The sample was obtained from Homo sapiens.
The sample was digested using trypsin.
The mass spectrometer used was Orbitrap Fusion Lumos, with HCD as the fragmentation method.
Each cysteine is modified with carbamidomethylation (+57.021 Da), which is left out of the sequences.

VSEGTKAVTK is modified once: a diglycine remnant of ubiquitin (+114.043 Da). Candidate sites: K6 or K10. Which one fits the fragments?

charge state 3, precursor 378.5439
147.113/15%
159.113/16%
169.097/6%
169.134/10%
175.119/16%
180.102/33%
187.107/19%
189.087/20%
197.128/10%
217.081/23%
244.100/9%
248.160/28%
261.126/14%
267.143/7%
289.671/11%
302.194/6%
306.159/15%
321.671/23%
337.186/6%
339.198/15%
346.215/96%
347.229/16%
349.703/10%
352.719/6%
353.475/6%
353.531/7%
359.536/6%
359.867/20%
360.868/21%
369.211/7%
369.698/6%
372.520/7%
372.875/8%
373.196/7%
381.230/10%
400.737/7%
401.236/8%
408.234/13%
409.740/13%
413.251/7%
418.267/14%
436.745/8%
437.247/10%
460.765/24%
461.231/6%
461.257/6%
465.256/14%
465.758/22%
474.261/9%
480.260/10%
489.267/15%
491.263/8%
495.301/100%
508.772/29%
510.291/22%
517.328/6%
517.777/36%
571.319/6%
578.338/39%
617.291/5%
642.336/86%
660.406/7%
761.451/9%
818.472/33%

Site: K6. Peptide: VSEGTK[+114.0429]AVTK. Putting the modification on K6 matches y1 at 147.113, y2 at 248.160 and y3 at 347.229; putting it on K10 does not.

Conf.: 0.99
Fragment matches:
| m/z | ion |
|---|---|
| 147.11 | y1 |
| 248.16 | y2 |
| 347.23 | y3 |
| 418.27 | y4 |
| 660.41 | y5 |
| 761.45 | y6 |
| 381.23 | y6++ |
| 818.47 | y7 |
| 409.74 | y7++ |
| 474.26 | y8++ |
| 517.78 | y9++ |
| 187.11 | b2 |
| 401.24 | y4-NH3 |
| 400.74 | y7-H2O++ |
| 465.26 | y8-H2O++ |
| 508.77 | y9-H2O++ |
| 169.10 | b2-H2O |
| 159.11 | a2 |
| 413.25 | internal-K[+114.0429]AV |